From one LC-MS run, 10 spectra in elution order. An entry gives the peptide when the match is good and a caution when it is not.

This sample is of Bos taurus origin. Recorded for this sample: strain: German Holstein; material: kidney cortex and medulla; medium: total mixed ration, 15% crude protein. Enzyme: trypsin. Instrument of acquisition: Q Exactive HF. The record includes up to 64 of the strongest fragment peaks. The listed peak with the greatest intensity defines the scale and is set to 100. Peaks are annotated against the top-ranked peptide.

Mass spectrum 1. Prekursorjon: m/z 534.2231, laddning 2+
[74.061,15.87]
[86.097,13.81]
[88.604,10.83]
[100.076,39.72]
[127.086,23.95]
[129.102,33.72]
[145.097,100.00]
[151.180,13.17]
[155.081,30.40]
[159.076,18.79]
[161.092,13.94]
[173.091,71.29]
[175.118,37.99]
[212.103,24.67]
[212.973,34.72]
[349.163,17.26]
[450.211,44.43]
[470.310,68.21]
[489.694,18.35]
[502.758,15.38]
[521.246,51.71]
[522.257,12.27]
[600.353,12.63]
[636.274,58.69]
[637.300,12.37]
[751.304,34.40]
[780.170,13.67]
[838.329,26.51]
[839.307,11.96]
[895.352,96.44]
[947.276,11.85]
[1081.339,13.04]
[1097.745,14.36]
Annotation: y1 175.118; y2 349.163; y3 450.211; y4 521.246; y5 636.274; y6 751.304; y7 838.329; y8 895.352; b2 173.091; y9-H2O++ 489.694; b2-H2O 155.081; b3-H2O 212.103; a2 145.097; int(TG) 159.076; Imm-T 74.061
Candidate: ATGSDDATC(+71.04)R
Match confidence: 99%
Competing matches: nothing close
Modified residues: propionamide on C9
Molecular formula: C39H66N14O19S
Theoretical neutral mass: 1066.4349 Da
Cleavage: one end was not made by the enzyme
Order not fixed by the main ion series: A1-T2

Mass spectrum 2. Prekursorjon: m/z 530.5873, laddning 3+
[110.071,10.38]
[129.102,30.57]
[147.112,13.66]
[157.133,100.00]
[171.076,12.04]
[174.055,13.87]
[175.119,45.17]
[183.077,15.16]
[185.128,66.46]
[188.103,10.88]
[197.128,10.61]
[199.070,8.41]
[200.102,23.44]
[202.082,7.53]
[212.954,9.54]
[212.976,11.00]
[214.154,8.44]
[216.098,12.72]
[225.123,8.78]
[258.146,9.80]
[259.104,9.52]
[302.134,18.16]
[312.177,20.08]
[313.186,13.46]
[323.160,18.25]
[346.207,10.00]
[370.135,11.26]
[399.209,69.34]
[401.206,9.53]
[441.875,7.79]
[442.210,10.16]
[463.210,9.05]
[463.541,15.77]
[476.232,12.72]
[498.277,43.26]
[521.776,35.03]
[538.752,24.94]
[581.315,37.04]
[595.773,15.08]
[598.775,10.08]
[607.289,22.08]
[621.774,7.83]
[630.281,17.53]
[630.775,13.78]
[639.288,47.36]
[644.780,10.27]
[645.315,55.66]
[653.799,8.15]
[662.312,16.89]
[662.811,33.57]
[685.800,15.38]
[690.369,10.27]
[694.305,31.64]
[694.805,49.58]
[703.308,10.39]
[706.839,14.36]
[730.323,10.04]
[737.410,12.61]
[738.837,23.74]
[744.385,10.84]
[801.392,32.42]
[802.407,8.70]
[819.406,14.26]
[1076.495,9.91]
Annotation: y1 175.119; y2 312.177; y3 399.209; y4 498.277; y5 645.315; y5++ 323.160; y6 744.385; y7 801.392; y7++ 401.206; y9 1076.495; y9++ 538.752; y10++ 595.773; y11++ 639.288; y12++ 703.308; y13++ 738.837; b2 185.128; b3 313.186; y5-CH4SO 581.315; y7-CH4SO 737.410; y11-CH4SO++ 607.289; y11-H2O++ 630.281; y11-NH3++ 630.775; y12-H2O++ 694.305; y12-NH3++ 694.805; y13-CH4SO++ 706.839; y13-NH3++ 730.323; a2 157.133; int(QS-CO) 188.103; int(AQ) 200.102; int(SN) 202.082; int(QS) 216.098; int(SNG) 259.104; Imm-H 110.071
Candidate: LAQSNGW(+31.99)GVM(+15.99)VSHR
Match confidence: 90%
Competing matches: nothing close
Modified residues: dioxidation on W7 and oxidation on M10
Molecular formula: C66H104N22O22S
Theoretical neutral mass: 1588.7416 Da
Order not fixed by the main ion series: G6-W7

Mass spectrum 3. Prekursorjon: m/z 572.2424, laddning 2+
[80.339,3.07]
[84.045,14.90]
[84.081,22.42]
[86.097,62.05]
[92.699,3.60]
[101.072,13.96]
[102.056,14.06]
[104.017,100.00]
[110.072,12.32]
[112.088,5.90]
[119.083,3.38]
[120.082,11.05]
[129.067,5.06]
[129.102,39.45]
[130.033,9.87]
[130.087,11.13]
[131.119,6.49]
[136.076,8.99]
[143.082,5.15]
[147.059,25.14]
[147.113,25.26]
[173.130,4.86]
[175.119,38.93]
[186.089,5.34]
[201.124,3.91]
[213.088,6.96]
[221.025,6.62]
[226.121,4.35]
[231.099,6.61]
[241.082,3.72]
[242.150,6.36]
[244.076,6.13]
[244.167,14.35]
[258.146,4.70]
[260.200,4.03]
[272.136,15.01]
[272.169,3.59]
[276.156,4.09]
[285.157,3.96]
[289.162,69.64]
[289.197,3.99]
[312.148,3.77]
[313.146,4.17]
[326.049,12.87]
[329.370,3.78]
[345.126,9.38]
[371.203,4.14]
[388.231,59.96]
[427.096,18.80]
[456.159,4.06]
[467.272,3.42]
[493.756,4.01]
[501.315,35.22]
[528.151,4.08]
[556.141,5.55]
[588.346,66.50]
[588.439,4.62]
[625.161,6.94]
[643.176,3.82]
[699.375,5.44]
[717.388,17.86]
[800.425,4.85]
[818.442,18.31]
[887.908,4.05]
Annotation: y1 175.119; y2 289.162; y3 388.231; y4 501.315; y5 588.346; y6 717.388; y7 818.442; b2 326.049; b3 427.096; b4 556.141; b5 643.176; y2-NH3 272.136; y3-NH3 371.203; y6-H2O 699.375; y7-H2O 800.425; b5-H2O 625.161; int(SL-CO) 173.130; int(SL) 201.124; int(TE-H2O) 213.088; int(TE) 231.099; Imm-E-H2O 84.045; Imm-L/I 86.097; Imm-E 102.056; Imm-R-NH3 112.088
Candidate: C(+47.98)C(+71.04)TESLVNR
Match confidence: 90%
Competing matches: nothing close
Modified residues: trioxidation on C1 and propionamide on C2
Molecular formula: C42H74N14O19S2
Theoretical neutral mass: 1142.4696 Da
Order not fixed by the main ion series: C1-C2

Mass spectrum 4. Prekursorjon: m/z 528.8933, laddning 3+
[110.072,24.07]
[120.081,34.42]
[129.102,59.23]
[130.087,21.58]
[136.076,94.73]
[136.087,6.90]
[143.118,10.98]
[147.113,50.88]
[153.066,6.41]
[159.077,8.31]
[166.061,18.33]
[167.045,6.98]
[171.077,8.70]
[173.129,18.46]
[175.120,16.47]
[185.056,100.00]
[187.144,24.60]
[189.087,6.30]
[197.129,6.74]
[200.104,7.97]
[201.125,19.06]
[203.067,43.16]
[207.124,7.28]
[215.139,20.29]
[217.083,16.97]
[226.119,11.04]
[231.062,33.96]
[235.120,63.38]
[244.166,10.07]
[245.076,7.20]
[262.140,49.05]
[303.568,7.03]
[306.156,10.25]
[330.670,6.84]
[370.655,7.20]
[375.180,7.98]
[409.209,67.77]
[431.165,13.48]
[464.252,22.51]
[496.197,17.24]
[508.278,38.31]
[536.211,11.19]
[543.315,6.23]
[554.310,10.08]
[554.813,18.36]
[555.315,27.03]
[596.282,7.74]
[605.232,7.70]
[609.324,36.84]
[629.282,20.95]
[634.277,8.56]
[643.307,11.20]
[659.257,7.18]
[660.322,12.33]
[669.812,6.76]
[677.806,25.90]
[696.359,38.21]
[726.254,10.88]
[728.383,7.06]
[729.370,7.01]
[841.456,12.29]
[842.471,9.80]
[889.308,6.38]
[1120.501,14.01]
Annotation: y1 147.113; y2 262.140; y3 409.209; y4 508.278; y5 609.324; y6 696.359; y10++ 629.282; y11++ 677.806; b2 231.062; b6 726.254; b7 889.308; y1-H2O 129.102; y1-NH3 130.087; a2 203.067; int(ST-H2O) 171.077; int(TV-CO) 173.129; int(ST) 189.087; int(TV) 201.125; int(PH(+15.99)AC(+71.04)) 496.197; int(PH(+15.99)AC(+71.04)Y) 659.257; Imm-H 110.072; Imm-F 120.081; Imm-Y 136.076
Candidate: DDPH(+15.99)AC(+71.04)YSTVFDK
Match confidence: 50%
Competing matches: something else (50%)

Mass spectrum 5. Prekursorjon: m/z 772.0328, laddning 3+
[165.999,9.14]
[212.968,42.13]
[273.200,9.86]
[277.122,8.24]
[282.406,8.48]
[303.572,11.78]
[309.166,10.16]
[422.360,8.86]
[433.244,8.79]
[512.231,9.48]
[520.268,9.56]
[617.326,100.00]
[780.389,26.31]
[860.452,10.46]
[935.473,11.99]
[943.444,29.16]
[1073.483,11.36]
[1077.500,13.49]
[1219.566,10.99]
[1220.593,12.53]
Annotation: y4 433.244; y5 520.268; y6 617.326; y6++ 309.166; y7 780.389; y8 943.444; y10 1219.566; b10-NH3 1077.500
Candidate: QKGFQDGVYAFEYYPSTQGK via the M+1 peak
Match confidence: 90%
Competing matches: nothing close
Modified residues: none
Molecular formula: C107H149N25O33
Theoretical neutral mass: 2312.0750 Da
Order not fixed by the main ion series: Q1-A10, F11-E12, T17-K20

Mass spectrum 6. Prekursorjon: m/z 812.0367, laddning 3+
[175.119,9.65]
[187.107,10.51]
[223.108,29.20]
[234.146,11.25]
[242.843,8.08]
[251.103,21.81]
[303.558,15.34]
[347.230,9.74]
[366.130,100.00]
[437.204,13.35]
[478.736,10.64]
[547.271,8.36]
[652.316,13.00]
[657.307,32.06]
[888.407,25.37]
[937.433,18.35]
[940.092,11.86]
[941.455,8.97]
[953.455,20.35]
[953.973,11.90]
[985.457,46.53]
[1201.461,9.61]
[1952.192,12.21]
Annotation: y2 234.146; y3 347.230; y8++ 478.736; y9++ 547.271; y15++ 888.407; y17++ 985.457; b2 251.103; b3 366.130; y17-CH4SO++ 953.455; a2 223.108
Candidate: SYDVPPPPM(+15.99)EPDHPFYSN(+0.98)ISK
Match confidence: 80%
Competing matches: something else (20%)

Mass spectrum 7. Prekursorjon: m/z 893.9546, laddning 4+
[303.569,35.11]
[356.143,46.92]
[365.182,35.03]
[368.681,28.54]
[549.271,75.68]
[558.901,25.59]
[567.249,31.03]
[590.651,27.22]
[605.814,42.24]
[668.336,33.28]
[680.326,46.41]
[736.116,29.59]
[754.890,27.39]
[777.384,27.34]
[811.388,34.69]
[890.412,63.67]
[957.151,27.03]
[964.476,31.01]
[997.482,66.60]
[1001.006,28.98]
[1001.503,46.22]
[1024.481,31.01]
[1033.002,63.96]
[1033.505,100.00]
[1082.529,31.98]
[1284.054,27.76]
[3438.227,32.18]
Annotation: y3 365.182; y5 567.249; y6 680.326; y9 964.476; y15++ 811.388; y17++ 890.412; y19++ 997.482; y20++ 1033.002; y21++ 1082.529; b10++ 549.271; b11++ 605.814; b14++ 754.890; y20-CH4SO++ 1001.006; y20-NH3++ 1024.481; int(PEE) 356.143; y20-CH4SO++ M+1 1001.503; y20++ M+1 1033.505
Candidate: QSKPVTTPEEIAQVATISAN(+0.98)GDKEIGNIISDAM(+15.99)K
Match confidence: 80%
Competing matches: something else (20%)

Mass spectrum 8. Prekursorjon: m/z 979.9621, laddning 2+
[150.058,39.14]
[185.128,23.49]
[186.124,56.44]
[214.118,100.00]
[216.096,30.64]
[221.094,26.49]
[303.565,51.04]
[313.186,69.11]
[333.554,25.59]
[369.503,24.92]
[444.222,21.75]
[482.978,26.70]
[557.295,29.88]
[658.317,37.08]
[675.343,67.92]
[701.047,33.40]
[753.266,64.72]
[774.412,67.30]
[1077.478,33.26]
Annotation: y1 150.058; y2 221.094; b2 214.118; b3 313.186; b6 675.343; b7 774.412; b6-NH3 658.317; a2 186.124; int(LA) 185.128; int(SQ) 216.096
Candidate: NVVSQFVSSM(+15.99)SASADVLAM
Match confidence: 90%
Competing matches: nothing close
Modified residues: oxidation on M10
Molecular formula: C82H135N21O30S2
Theoretical neutral mass: 1957.9125 Da
Cleavage: one end was not made by the enzyme
Order not fixed by the main ion series: N1-V2, S4-F6, S8-L17

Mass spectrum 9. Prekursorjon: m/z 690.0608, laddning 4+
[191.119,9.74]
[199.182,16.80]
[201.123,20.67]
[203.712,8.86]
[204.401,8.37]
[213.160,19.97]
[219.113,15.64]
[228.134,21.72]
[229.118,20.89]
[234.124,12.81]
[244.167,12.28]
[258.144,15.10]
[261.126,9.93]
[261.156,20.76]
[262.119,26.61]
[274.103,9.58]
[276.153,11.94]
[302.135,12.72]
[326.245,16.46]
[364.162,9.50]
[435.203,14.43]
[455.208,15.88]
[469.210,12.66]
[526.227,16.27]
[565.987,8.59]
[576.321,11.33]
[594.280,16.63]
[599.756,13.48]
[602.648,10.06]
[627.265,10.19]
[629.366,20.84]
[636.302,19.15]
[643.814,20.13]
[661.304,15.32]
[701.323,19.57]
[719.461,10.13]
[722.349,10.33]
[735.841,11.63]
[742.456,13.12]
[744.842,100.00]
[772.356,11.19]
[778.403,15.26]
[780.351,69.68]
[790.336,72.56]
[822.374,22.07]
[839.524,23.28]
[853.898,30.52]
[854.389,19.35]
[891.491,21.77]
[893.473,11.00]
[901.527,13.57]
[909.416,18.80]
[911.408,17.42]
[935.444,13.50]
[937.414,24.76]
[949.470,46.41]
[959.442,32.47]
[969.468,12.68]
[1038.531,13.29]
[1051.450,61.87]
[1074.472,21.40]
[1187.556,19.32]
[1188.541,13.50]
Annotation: y2 276.153; y5 636.302; y6 822.374; y7 959.442; y8 1074.472; y9 1187.556; y9++ 594.280; y10++ 643.814; y11++ 701.323; y12++ 744.842; y13++ 780.351; y14++ 853.898; b3 435.203; b5 661.304; b6 790.336; b7 937.414; b7++ 469.210; b8 1051.450; b8++ 526.227; b9++ 599.756; y2-H2O 258.144; y12-H2O++ 735.841; a7 909.416; int(FA-CO) 191.119; int(LD-CO) 201.123; int(VL) 213.160; int(FA) 219.113; int(LD) 229.118; int(FN-CO) 234.124; int(FN) 262.119; int(ASD) 274.103; int(SDV) 302.135
Candidate: YDRPEEFNFASDVLDHWTQMEK
Match confidence: 99%
Competing matches: nothing close
Modified residues: none
Molecular formula: C123H173N31O40S
Theoretical neutral mass: 2756.2177 Da
Cleavage: one end was not made by the enzyme
Order not fixed by the main ion series: Y1-R3, P4-E5, T18-M20, E21-K22

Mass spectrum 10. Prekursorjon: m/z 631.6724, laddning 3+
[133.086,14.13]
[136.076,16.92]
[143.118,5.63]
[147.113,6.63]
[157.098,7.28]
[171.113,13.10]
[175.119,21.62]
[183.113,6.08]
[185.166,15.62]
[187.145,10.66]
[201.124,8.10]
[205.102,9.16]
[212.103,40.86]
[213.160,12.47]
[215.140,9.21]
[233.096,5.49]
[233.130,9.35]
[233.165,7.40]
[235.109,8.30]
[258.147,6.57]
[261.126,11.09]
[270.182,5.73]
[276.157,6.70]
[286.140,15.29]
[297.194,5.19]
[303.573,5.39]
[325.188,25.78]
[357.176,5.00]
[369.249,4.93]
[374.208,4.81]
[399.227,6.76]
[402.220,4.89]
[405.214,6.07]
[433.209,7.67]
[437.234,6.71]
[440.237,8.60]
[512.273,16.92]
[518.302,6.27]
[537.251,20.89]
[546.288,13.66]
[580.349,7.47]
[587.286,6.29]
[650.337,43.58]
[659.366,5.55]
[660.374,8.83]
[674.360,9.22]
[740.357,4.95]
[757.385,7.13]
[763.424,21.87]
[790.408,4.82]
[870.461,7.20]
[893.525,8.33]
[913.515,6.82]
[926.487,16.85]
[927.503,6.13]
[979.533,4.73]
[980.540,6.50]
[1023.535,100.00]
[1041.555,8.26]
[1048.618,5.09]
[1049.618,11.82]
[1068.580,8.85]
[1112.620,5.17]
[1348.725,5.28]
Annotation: y1 175.119; y4 440.237; y5 537.251; y6 650.337; y7 763.424; y8 926.487; y9 1023.535; y9++ 512.273; y12++ 674.360; b2 171.113; b4 399.227; b5 546.288; b7 757.385; b8 870.461; b7-NH3 740.357; a2 143.118; int(PN) 212.103; int(PY-CO) 233.130; int(PY) 261.126; int(GLD) 286.140; int(PNL) 325.188; int(LPY) 374.208; int(GLDF) 433.209; Imm-Y 136.076
Candidate: LGLDFPNLPYLID(-18.01)GAHR
Match confidence: 90%
Competing matches: nothing close
Modified residues: dehydration on D13
Molecular formula: C89H133N23O23
Theoretical neutral mass: 1891.9945 Da
Order not fixed by the main ion series: L1-G2, L3-D4, P6-N7, G14-H16